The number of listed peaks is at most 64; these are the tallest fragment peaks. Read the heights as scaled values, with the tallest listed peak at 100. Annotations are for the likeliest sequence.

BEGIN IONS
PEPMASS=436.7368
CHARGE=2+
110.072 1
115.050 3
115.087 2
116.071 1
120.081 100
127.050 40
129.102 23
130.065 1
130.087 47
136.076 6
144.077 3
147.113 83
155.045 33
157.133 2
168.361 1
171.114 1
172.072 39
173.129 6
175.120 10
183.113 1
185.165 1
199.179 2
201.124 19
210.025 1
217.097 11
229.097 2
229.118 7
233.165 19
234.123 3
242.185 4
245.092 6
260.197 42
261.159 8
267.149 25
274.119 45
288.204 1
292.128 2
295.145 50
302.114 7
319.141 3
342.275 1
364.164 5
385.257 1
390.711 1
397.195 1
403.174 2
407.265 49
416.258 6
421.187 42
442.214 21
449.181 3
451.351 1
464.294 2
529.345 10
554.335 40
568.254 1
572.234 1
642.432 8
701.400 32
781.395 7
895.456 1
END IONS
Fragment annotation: 147.113 (y1 +K), 260.197 (y2 +I), 407.265 (y3 +F), 554.335 (y4 +F), 701.400 (y5 +F), 172.072 (b2 +GN), 319.141 (b3 +F), 129.102 (y1-H2O), 130.087 (y1-NH3), 242.185 (y2-H2O), 155.045 (b2-NH3), 302.114 (b3-NH3), 449.181 (b4-NH3), 144.077 (a2), 233.165 (int(FI-CO)), 261.159 (int(FI)), 267.149 (int(FF-CO)), 295.145 (int(FF)), 442.214 (int(FFF)), 120.081 (imm F)
Proposed sequence: GNFFFIK 0.99
Mods: none; Chemical formula: C45H61N9O9; Mass error: -0.2 ppm; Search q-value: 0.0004; From protein: Intraflagellar transport protein IFT88, putative (Tb11.55.0006, Q386Y0); Species: Trypanosoma brucei; Residues the ladder does not order: G1-N2

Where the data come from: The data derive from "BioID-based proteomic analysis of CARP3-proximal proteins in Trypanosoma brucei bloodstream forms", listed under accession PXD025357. Sampled organism(s): Trypanosoma brucei. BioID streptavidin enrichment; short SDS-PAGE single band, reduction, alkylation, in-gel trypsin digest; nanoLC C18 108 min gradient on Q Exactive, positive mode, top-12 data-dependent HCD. Sample conditions: material: cells; time: bloodstream form. Protease: trypsin. Mass spectrometer used: Q Exactive. Peaks come from MaxQuant's processed lists, in which most multiply charged fragments are given as 1+.